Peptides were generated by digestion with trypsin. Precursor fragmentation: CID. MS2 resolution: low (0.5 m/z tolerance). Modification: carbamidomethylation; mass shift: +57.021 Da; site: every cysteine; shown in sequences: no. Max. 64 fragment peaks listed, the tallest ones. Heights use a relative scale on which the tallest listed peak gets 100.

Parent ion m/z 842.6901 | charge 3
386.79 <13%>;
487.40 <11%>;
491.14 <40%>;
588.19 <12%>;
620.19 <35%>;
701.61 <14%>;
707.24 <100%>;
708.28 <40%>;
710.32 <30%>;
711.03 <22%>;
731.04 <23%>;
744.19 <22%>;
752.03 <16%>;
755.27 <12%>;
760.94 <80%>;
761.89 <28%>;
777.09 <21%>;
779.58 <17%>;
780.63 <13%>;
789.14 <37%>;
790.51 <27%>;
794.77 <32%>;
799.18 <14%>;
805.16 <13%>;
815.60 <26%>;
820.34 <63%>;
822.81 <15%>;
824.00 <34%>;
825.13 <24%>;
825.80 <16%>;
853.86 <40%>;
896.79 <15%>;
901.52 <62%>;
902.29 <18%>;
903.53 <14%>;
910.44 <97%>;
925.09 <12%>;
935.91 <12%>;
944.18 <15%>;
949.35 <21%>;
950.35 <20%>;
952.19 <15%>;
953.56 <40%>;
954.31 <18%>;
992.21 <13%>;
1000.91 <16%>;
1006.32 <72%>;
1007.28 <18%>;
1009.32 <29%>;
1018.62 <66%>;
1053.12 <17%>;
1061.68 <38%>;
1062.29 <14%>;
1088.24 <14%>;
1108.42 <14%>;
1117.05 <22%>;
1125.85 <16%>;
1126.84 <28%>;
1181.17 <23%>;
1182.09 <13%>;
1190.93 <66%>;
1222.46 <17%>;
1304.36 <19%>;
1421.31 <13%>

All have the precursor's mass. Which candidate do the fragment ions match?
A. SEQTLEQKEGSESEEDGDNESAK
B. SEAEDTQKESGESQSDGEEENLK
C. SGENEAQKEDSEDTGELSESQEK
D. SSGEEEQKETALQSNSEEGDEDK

SGENEAQKEDSEDTGELSESQEK, candidate C. Number of matched b and y ions: 3 for A, 6 for B, 23 for C and 7 for D.

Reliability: 99%
Peaks accounted for: {"b9++": 487.40, "y4": 491.14, "b6 or b11++": 588.19, "y5": 620.19, "y6": 707.24, "y6 iso1": 708.28, "b13++": 710.32, "b14++": 760.94, "b15++": 789.14, "y21+++": 794.77, "y7": 820.34, "b16++": 853.86, "b17-H2O++": 901.52, "b17++": 910.44, "y8": 949.35, "b18++": 953.56, "y9": 1006.32, "y9 iso1": 1007.28, "b19-H2O++": 1009.32, "b19++": 1018.62, "b20++": 1061.68, "b10": 1088.24, "b21-H2O++": 1117.05, "b21++": 1125.85, "y20++": 1126.84, "b22++": 1190.93, "y11": 1222.46, "b12": 1304.36}